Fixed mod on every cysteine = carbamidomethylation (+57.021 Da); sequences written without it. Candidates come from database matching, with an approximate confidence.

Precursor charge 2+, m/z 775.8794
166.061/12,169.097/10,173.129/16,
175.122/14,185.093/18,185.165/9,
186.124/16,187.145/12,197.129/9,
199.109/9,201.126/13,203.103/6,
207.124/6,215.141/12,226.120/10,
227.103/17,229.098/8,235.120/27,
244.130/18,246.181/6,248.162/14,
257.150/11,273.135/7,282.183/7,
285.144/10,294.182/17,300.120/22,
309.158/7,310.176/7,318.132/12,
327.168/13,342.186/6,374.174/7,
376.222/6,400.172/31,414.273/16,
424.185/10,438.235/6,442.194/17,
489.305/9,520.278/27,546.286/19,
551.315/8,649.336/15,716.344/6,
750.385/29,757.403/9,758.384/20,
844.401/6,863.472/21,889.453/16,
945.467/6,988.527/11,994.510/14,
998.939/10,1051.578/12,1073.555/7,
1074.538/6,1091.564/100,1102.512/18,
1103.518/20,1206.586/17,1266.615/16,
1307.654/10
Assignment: AATTDPMLTCLQTK
Estimated probability: 99%
Other contenders: none found
Elemental formula: C64H111N17O23S2
Monoisotopic mass: 1549.7480 Da
Intensity explained: 39%
Bonds covered: 10 of 13
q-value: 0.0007
Taxon: Bombyx mori
Precursor neutral mass: 1549.744 Da
Residues the ladder does not order: A1-T3, T13-K14
Fragment annotation:
| m/z | ion |
|---|---|
| 1091.564 | y9 |
| 750.385 | y6 |
| 300.120 | internal-TTD-H2O |
| 863.472 | y7 |
| 546.286 | y9^2 |
| 244.130 | b3 |
| 442.194 | b5-H2O |
| 1206.586 | y10 |
| 649.336 | y5 |
| 248.162 | y2 |
| 994.510 | y8 |
| 327.168 | b4-H2O |
| 318.132 | internal-TTD |
| 226.120 | b3-H2O |
| 489.305 | y4 |
| 1073.555 | y9-H2O |
| 342.186 | internal-PML |
| 376.222 | y3 |
| 1074.538 | y9-NH3 |

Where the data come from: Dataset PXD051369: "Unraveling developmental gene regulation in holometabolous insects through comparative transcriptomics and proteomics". The specimen is from Bombyx mori. The sample: material: whole animal; time: pupa, day 3 post-pupation; stage: pupa. Digest: trypsin. These are HCD spectra acquired on Orbitrap Exploris 480.